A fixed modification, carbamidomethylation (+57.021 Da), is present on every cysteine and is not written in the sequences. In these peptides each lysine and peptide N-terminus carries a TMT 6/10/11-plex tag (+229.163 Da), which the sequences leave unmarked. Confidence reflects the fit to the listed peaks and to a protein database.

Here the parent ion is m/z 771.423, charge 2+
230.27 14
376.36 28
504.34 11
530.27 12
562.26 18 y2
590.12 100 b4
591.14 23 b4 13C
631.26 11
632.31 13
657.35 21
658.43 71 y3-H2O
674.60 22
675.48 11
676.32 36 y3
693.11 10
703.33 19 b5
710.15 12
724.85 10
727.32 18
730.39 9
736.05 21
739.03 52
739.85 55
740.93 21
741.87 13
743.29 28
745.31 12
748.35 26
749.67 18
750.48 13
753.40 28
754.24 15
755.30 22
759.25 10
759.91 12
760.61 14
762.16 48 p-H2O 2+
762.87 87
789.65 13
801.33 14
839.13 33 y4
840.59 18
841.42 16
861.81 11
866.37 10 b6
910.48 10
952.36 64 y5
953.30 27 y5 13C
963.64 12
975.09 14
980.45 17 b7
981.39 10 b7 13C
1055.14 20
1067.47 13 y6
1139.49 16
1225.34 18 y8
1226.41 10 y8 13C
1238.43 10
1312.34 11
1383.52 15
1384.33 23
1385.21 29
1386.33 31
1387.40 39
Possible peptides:
* SSADLYNWK, 0.99
Mods: only the fixed ones | Calculated mass: 1540.8291 Da | Share of listed intensity explained: 35% | From protein: Gag protein (Q6YIY0) | Residues: 229-237

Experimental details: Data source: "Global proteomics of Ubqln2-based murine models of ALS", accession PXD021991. The study's record names Homo sapiens and Mus musculus. Recorded for this sample: material: hippocampus; tmt channels: Ubqln2 knockout and wild type littermates mixed; method: TMT10-plex SPS-MS3, Orbitrap Fusion; fraction: 11. The protease here was trypsin. Fragmentation by CID. Fragment masses are of low resolution, good to about 0.5 m/z.